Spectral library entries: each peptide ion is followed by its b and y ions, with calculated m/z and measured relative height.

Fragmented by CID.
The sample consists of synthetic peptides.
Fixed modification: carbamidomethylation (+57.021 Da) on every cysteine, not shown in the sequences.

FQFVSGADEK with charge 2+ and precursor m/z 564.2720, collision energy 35
-----
mass=852.389, height=100.0 [b8+]
mass=852.410, height=100.0 [y8+]
mass=276.134, height=36.6 [b2+]
mass=276.155, height=36.6 [y2+]
mass=606.273, height=24.6 [y6+]
mass=705.341, height=24.0 [y7+]
mass=423.203, height=12.9 [b3+]
mass=519.241, height=8.4 [y5+]
mass=522.271, height=7.8 [b4+]
mass=609.303, height=2.7 [b5+]
mass=490.738, height=2.6 [y9++]
mass=391.182, height=2.2 [y3+]
mass=981.431, height=1.3 [b9+]
mass=737.362, height=1.2 [b7+]
mass=462.219, height=1.2 [y4+]
mass=260.124, height=1.0 [y5++]
mass=980.468, height=0.7 [y9+]
mass=666.325, height=0.6 [b6+]
mass=426.709, height=0.5 [y8++]
mass=353.174, height=0.2 [y7++]
mass=303.640, height=0.1 [y6++]
-----

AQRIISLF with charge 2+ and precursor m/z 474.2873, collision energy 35
-----
mass=782.488, height=100.0 [b7+]
mass=582.372, height=77.8 [b5+]
mass=166.086, height=43.3 [y1+]
mass=391.748, height=43.3 [b7++]
mass=669.404, height=33.0 [b6+]
mass=366.202, height=26.2 [y3+]
mass=279.170, height=18.2 [y2+]
mass=356.204, height=11.0 [b3+]
mass=335.206, height=9.2 [b6++]
mass=748.472, height=7.6 [y6+]
mass=592.370, height=3.8 [y5+]
mass=200.103, height=2.7 [b2+]
mass=469.288, height=1.9 [b4+]
mass=374.739, height=0.5 [y6++]
mass=479.286, height=0.4 [y4+]
mass=235.148, height=0.2 [b4++]
mass=876.530, height=0.1 [y7+]
mass=291.690, height=0.1 [b5++]
-----

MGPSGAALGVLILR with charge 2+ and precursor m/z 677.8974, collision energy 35
-----
mass=583.866, height=100.0 [y12++]
mass=670.461, height=74.7 [y6+]
mass=854.582, height=45.7 [y8+]
mass=783.545, height=43.5 [y7+]
mass=514.371, height=26.8 [y4+]
mass=982.641, height=24.2 [y10+]
mass=612.377, height=22.0 [y13++]
mass=613.440, height=17.7 [y5+]
mass=925.619, height=17.7 [y9+]
mass=401.287, height=17.1 [y3+]
mass=572.250, height=16.1 [b7+]
mass=841.424, height=15.5 [b10+]
mass=954.508, height=14.1 [b11+]
mass=501.213, height=12.5 [b6+]
mass=685.334, height=10.5 [b8+]
mass=1067.592, height=8.8 [b12+]
mass=288.203, height=8.2 [y2+]
mass=742.355, height=6.9 [b9+]
mass=1180.676, height=6.6 [b13+]
mass=1069.673, height=5.7 [y11+]
mass=430.175, height=3.9 [b5+]
mass=373.154, height=2.9 [b4+]
mass=1166.726, height=2.2 [y12+]
mass=1223.747, height=1.7 [y13+]
mass=286.122, height=1.5 [b3+]
mass=535.340, height=0.5 [y11++]
mass=463.313, height=0.4 [y9++]
mass=392.276, height=0.3 [y7++]
-----

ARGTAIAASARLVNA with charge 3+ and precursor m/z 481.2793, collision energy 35
-----
mass=619.870, height=100.0 [b13++]
mass=570.336, height=23.3 [b6+]
mass=204.098, height=17.1 [y2+]
mass=676.891, height=16.4 [b14++]
mass=436.751, height=8.3 [y9++]
mass=356.709, height=7.9 [b8++]
mass=513.794, height=6.9 [b11++]
mass=400.225, height=6.1 [b9++]
mass=641.373, height=4.7 [b7+]
mass=730.421, height=4.5 [y7+]
mass=572.352, height=3.9 [y5+]
mass=643.389, height=3.5 [y6+]
mass=401.233, height=3.4 [y8++]
mass=303.166, height=3.4 [y3+]
mass=457.252, height=2.9 [b5+]
mass=321.190, height=2.2 [b7++]
mass=416.250, height=2.0 [y4+]
mass=365.714, height=1.9 [y7++]
mass=801.458, height=1.8 [y8+]
mass=386.215, height=1.6 [b4+]
mass=712.410, height=1.3 [b8+]
mass=579.336, height=1.0 [y12++]
mass=607.846, height=0.8 [y13++]
mass=285.167, height=0.7 [b3+]
mass=285.672, height=0.7 [b6++]
mass=322.198, height=0.5 [y6++]
mass=229.130, height=0.5 [b5++]
mass=872.495, height=0.3 [y9+]
mass=228.146, height=0.3 [b2+]
mass=493.293, height=0.1 [y10++]
mass=143.087, height=0.1 [b3++]
mass=799.442, height=0.1 [b9+]
mass=1026.580, height=0.1 [b11+]
mass=985.579, height=0.1 [y10+]
-----

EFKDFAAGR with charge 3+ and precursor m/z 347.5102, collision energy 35
-----
mass=303.178, height=100.0 [y3+]
mass=232.140, height=27.9 [y2+]
mass=152.092, height=18.6 [y3++]
mass=374.215, height=10.2 [y4+]
mass=187.611, height=8.9 [y4++]
mass=369.676, height=4.2 [b6++]
mass=382.706, height=1.6 [y7++]
mass=261.145, height=1.1 [y5++]
mass=405.195, height=1.0 [b7++]
mass=405.213, height=1.0 [b3+]
mass=175.119, height=0.8 [y1+]
mass=334.158, height=0.3 [b5++]
mass=456.240, height=0.3 [y8++]
mass=277.118, height=0.3 [b2+]
mass=667.309, height=0.3 [b5+]
mass=738.346, height=0.2 [b6+]
mass=521.283, height=0.1 [y5+]
mass=520.240, height=0.1 [b4+]
mass=116.574, height=0.1 [y2++]
mass=636.310, height=0.1 [y6+]
-----

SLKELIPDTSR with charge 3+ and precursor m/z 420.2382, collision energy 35
-----
mass=529.796, height=100.0 [y9++]
mass=288.143, height=97.6 [y5++]
mass=401.227, height=38.5 [y7++]
mass=684.429, height=35.8 [b6+]
mass=575.278, height=27.5 [y5+]
mass=342.718, height=21.3 [b6++]
mass=201.123, height=10.8 [b2+]
mass=571.345, height=6.7 [b5+]
mass=363.199, height=5.4 [y3+]
mass=586.338, height=5.3 [y10++]
mass=542.798, height=4.3 [b10++]
mass=175.119, height=3.4 [y1+]
mass=262.151, height=3.4 [y2+]
mass=391.245, height=3.3 [b7++]
mass=478.226, height=2.8 [y4+]
mass=286.176, height=2.1 [b5++]
mass=448.758, height=1.8 [b8++]
mass=344.685, height=1.7 [y6++]
mass=458.261, height=1.5 [b4+]
mass=182.103, height=0.4 [y3++]
mass=688.362, height=0.4 [y6+]
mass=165.113, height=0.1 [b3++]
mass=801.446, height=0.1 [y7+]
-----

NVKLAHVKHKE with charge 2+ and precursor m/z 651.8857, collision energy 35
-----
mass=578.359, height=100.0 [b10++]
mass=545.330, height=27.9 [y9++]
mass=890.557, height=25.3 [b8+]
mass=389.222, height=25.3 [y6++]
mass=413.214, height=24.6 [y3+]
mass=961.558, height=22.5 [y8+]
mass=762.462, height=21.6 [b7+]
mass=848.474, height=19.8 [y7+]
mass=777.437, height=16.8 [y6+]
mass=541.309, height=13.8 [y4+]
mass=526.335, height=10.1 [b5+]
mass=276.155, height=10.1 [y2+]
mass=640.378, height=10.1 [y5+]
mass=455.298, height=9.5 [b4+]
mass=594.864, height=9.3 [y10++]
mass=1089.653, height=8.2 [y9+]
mass=481.283, height=7.4 [y8++]
mass=663.394, height=6.4 [b6+]
mass=514.312, height=5.3 [b9++]
mass=1027.616, height=5.2 [b9+]
mass=342.214, height=3.7 [b3+]
mass=214.119, height=2.7 [b2+]
mass=445.782, height=1.6 [b8++]
mass=1155.711, height=0.6 [b10+]
mass=1188.721, height=0.2 [y10+]
-----

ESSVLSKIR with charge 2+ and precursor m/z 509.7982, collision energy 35
-----
mass=616.414, height=100.0 [y5+]
mass=503.330, height=92.0 [y4+]
mass=401.761, height=54.2 [y7++]
mass=445.277, height=53.4 [y8++]
mass=802.515, height=22.8 [y7+]
mass=416.298, height=21.3 [y3+]
mass=288.203, height=17.5 [y2+]
mass=715.482, height=16.4 [y6+]
mass=175.119, height=12.9 [y1+]
mass=358.245, height=9.6 [y6++]
mass=844.477, height=7.7 [b8+]
mass=403.182, height=6.8 [b4+]
mass=308.711, height=4.9 [y5++]
mass=304.114, height=4.6 [b3+]
mass=603.298, height=2.9 [b6+]
mass=731.393, height=2.7 [b7+]
mass=217.082, height=2.7 [b2+]
mass=889.547, height=2.5 [y8+]
mass=516.266, height=1.9 [b5+]
mass=422.742, height=0.7 [b8++]
mass=366.200, height=0.7 [b7++]
mass=252.169, height=0.4 [y4++]
-----

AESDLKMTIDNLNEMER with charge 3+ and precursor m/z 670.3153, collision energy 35
-----
mass=904.930, height=100.0 [y15++]
mass=905.415, height=100.0 [y7+]
mass=678.288, height=51.3 [y5+]
mass=516.230, height=17.3 [b5+]
mass=861.413, height=16.4 [y14++]
mass=609.787, height=14.5 [b11++]
mass=564.245, height=13.8 [y4+]
mass=1020.441, height=10.2 [y8+]
mass=435.202, height=10.1 [y3+]
mass=644.325, height=9.2 [b6+]
mass=747.358, height=9.1 [y12++]
mass=791.372, height=8.0 [y6+]
mass=989.497, height=7.8 [b9+]
mass=567.266, height=7.7 [y9++]
mass=787.872, height=7.4 [b14++]
mass=453.211, height=7.3 [y7++]
mass=552.766, height=7.1 [b10++]
mass=876.413, height=7.1 [b8+]
mass=723.351, height=6.9 [b13++]
mass=803.900, height=6.4 [y13++]
mass=853.392, height=5.2 [b15++]
mass=617.790, height=4.6 [y10++]
mass=495.252, height=4.3 [b9++]
mass=1104.524, height=4.1 [b10+]
mass=304.162, height=4.1 [y2+]
mass=201.087, height=4.1 [b2+]
mass=510.724, height=4.0 [y8++]
mass=1218.567, height=3.9 [b11+]
mass=683.310, height=3.3 [y11++]
mass=396.189, height=3.2 [y6++]
mass=288.119, height=2.7 [b3+]
mass=917.914, height=2.6 [b16++]
mass=403.146, height=2.4 [b4+]
mass=775.365, height=2.3 [b7+]
mass=969.451, height=2.2 [y16++]
mass=339.647, height=2.0 [y5++]
mass=1331.651, height=1.3 [b12+]
mass=282.626, height=1.1 [y4++]
mass=322.666, height=0.8 [b6++]
mass=388.186, height=0.6 [b7++]
mass=1133.526, height=0.6 [y9+]
mass=218.105, height=0.4 [y3++]
mass=666.329, height=0.3 [b12++]
mass=1606.793, height=0.3 [y13+]
mass=1234.573, height=0.1 [y10+]
mass=1445.694, height=0.1 [b13+]
-----

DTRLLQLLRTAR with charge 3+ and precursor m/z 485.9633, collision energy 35
-----
mass=542.353, height=100.0 [y9++]
mass=599.351, height=57.4 [b5+]
mass=727.410, height=34.3 [b6+]
mass=486.267, height=19.3 [b4+]
mass=641.385, height=18.2 [b11++]
mass=840.494, height=13.5 [b7+]
mass=420.751, height=11.0 [b7++]
mass=555.343, height=9.2 [b9++]
mass=485.811, height=8.4 [y8++]
mass=605.867, height=6.4 [b10++]
mass=729.473, height=4.8 [y6+]
mass=308.698, height=4.8 [y5++]
mass=246.156, height=4.3 [y2+]
mass=616.389, height=3.9 [y5+]
mass=620.404, height=3.1 [y10++]
mass=187.095, height=2.9 [b3++]
mass=503.305, height=2.6 [y4+]
mass=252.156, height=2.3 [y4++]
mass=953.578, height=2.0 [b8+]
mass=857.532, height=0.8 [y7+]
mass=477.293, height=0.7 [b8++]
mass=243.637, height=0.7 [b4++]
mass=970.616, height=0.5 [y8+]
mass=1083.700, height=0.2 [y9+]
mass=1109.679, height=0.1 [b9+]
mass=1281.764, height=0.1 [b11+]
mass=1210.727, height=0.1 [b10+]
-----

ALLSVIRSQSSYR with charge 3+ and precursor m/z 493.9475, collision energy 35
-----
mass=648.357, height=100.0 [y11++]
mass=591.815, height=58.9 [y10++]
mass=548.299, height=14.1 [y9++]
mass=484.313, height=14.1 [b5+]
mass=484.798, height=14.1 [b9++]
mass=185.128, height=8.0 [b2+]
mass=442.223, height=7.1 [y7++]
mass=298.213, height=5.9 [b3+]
mass=512.246, height=4.7 [y4+]
mass=727.337, height=3.5 [y6+]
mass=498.765, height=3.2 [y8++]
mass=385.245, height=3.1 [b4+]
mass=377.253, height=2.1 [b7++]
mass=597.397, height=2.0 [b6+]
mass=640.305, height=1.8 [y5+]
mass=425.214, height=0.9 [y3+]
mass=528.314, height=0.9 [b10++]
mass=175.119, height=0.7 [y1+]
mass=420.769, height=0.6 [b8++]
mass=840.530, height=0.5 [b8+]
mass=653.362, height=0.4 [b12++]
mass=571.830, height=0.4 [b11++]
mass=704.899, height=0.4 [y12++]
mass=364.172, height=0.4 [y6++]
mass=338.182, height=0.3 [y2+]
mass=753.498, height=0.2 [b7+]
mass=320.656, height=0.2 [y5++]
mass=256.627, height=0.1 [y4++]
mass=213.111, height=0.1 [y3++]
mass=169.595, height=0.1 [y2++]
mass=883.438, height=0.1 [y7+]
mass=968.589, height=0.1 [b9+]
-----

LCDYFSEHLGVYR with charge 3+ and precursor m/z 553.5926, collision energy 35
-----
mass=693.328, height=100.0 [y11++]
mass=773.343, height=56.3 [y12++]
mass=635.814, height=20.7 [y10++]
mass=274.122, height=11.6 [b2+]
mass=494.272, height=11.3 [y4+]
mass=480.749, height=6.6 [y8++]
mass=607.356, height=5.4 [y5+]
mass=389.149, height=4.4 [b3+]
mass=526.711, height=4.1 [b8++]
mass=372.711, height=2.9 [y6++]
mass=744.415, height=2.4 [y6+]
mass=583.253, height=2.4 [b9++]
mass=960.490, height=2.2 [y8+]
mass=338.182, height=1.7 [y2+]
mass=437.233, height=1.6 [y7++]
mass=437.251, height=1.6 [y3+]
mass=873.458, height=1.1 [y7+]
mass=699.281, height=0.9 [b5+]
mass=1052.414, height=0.7 [b8+]
mass=915.355, height=0.7 [b7+]
mass=1107.558, height=0.5 [y9+]
mass=175.119, height=0.4 [y1+]
mass=611.763, height=0.4 [b10++]
mass=742.829, height=0.4 [b12++]
mass=661.298, height=0.3 [b11++]
mass=786.313, height=0.2 [b6+]
mass=219.129, height=0.1 [y3++]
mass=1321.588, height=0.1 [b11+]
mass=304.182, height=0.1 [y5++]
mass=1270.621, height=0.1 [y10+]
mass=1222.520, height=0.1 [b10+]
mass=554.283, height=0.1 [y9++]
-----

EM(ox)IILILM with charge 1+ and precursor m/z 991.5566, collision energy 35
-----
mass=842.506, height=100.0 [b7+]
mass=729.422, height=99.1 [b6+]
mass=616.337, height=34.5 [b5+]
mass=503.253, height=10.3 [b4+]
mass=390.169, height=4.1 [b3+]
mass=602.395, height=2.8 [y5+]
mass=715.479, height=1.5 [y6+]
mass=489.311, height=1.4 [y4+]
mass=376.226, height=0.7 [y3+]
mass=862.514, height=0.4 [y7+]
mass=277.085, height=0.1 [b2+]
-----

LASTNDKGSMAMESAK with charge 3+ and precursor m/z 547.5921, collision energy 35
-----
mass=728.824, height=100.0 [y14++]
mass=538.756, height=43.9 [b11++]
mass=712.313, height=22.2 [b14++]
mass=764.343, height=16.8 [y15++]
mass=730.373, height=15.1 [b7+]
mass=503.237, height=7.8 [b10++]
mass=636.302, height=7.4 [y6+]
mass=634.784, height=6.3 [y12++]
mass=565.265, height=6.1 [y5+]
mass=685.308, height=6.0 [y13++]
mass=520.249, height=5.5 [y10++]
mass=185.128, height=5.1 [b2+]
mass=456.202, height=4.6 [y9++]
mass=218.150, height=3.6 [y2+]
mass=437.717, height=3.4 [b9++]
mass=434.225, height=3.3 [y4+]
mass=747.832, height=3.0 [b15++]
mass=577.763, height=2.4 [y11++]
mass=767.343, height=2.3 [y7+]
mass=384.175, height=2.2 [y7++]
mass=427.691, height=2.2 [y8++]
mass=911.396, height=1.9 [y9+]
mass=365.690, height=1.8 [b7++]
mass=874.427, height=1.7 [b9+]
mass=604.276, height=1.5 [b12++]
mass=318.655, height=1.4 [y6++]
mass=373.208, height=1.1 [b4+]
mass=305.182, height=1.1 [y3+]
mass=602.278, height=1.1 [b6+]
mass=668.797, height=1.0 [b13++]
mass=272.160, height=0.9 [b3+]
mass=283.136, height=0.8 [y5++]
mass=787.394, height=0.7 [b8+]
mass=854.375, height=0.6 [y8+]
mass=394.201, height=0.5 [b8++]
mass=1005.467, height=0.4 [b10+]
mass=1076.504, height=0.3 [b11+]
mass=1154.518, height=0.1 [y11+]
-----